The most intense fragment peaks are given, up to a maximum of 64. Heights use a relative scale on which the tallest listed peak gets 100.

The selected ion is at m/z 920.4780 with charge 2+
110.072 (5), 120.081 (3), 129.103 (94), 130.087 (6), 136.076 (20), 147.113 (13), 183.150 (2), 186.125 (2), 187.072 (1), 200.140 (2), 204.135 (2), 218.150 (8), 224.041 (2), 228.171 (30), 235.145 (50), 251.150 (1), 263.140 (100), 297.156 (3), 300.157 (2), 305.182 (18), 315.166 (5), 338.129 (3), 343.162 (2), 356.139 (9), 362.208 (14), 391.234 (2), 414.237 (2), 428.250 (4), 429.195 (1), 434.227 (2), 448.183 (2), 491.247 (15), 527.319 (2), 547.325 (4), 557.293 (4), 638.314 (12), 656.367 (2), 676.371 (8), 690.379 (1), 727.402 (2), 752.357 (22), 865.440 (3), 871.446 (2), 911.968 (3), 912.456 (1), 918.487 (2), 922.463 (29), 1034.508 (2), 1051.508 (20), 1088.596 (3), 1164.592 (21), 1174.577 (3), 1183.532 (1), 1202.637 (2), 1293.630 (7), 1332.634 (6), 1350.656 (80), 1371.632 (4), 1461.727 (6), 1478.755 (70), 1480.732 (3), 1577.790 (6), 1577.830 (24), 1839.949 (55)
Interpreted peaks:
147.113: y1
218.150: y2
305.182: y3
434.227: y4
491.247: y5
638.314: y6
752.357: y7
865.440: y8
922.463: y9
1051.508: y10
1164.592: y11
1293.630: y12
1350.656: y13
1478.755: y14
1577.830: y15
263.140: b2
362.208: b3
547.325: b5
676.371: b6
918.487: b8
1088.596: b10
1202.637: b11
129.103: y1-H2O
130.087: y1-NH3
200.140: y2-H2O
1332.634: y13-H2O
1461.727: y14-NH3
235.145: a2
911.968: precursor-NH3^2
1839.949: precursor
186.125: int. KG
187.072: int. GE
228.171: int. VK
297.156: int. KGE-H2O
300.157: int. GEL
315.166: int. KGE
391.234: int. YVK
414.237: int. VKGE
428.250: int. KGEL
429.195: int. GELE
448.183: int. NFGE
120.081: immonium F
136.076: immonium Y
Candidates, best first:
  VYVKGELEGINFGESAK (99%)
Chemical formula: C83H130N20O27; Cleavages seen: 15 of 16; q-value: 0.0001; Protein: 2,3,4,5-tetrahydropyridine-2,6-dicarboxylate N-acetyltransferase (dapH, O34981); Protein positions: 24-40; Protein's organism: Bacillus subtilis; Precursor neutral mass: 1838.941 Da; Stretches of unproven order: V1-Y2

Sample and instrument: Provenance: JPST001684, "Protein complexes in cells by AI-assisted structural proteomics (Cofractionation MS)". The biological material was derived from Bacillus subtilis subsp. subtilis str. 168. The study maps protein–protein interactions in Bacillus subtilis by combining in-cell crosslinking MS, co-fractionation MS and AlphaFold-Multimer structure prediction. In this co-fractionation dataset, lysates of cells crosslinked in vivo with DSSO and of untreated cells (three replicates each) were separated by size exclusion chromatography and fractions analysed by label-free LC-MS/MS to compare co-elution profiles. Digestion enzyme: trypsin. Instrument = Q Exactive.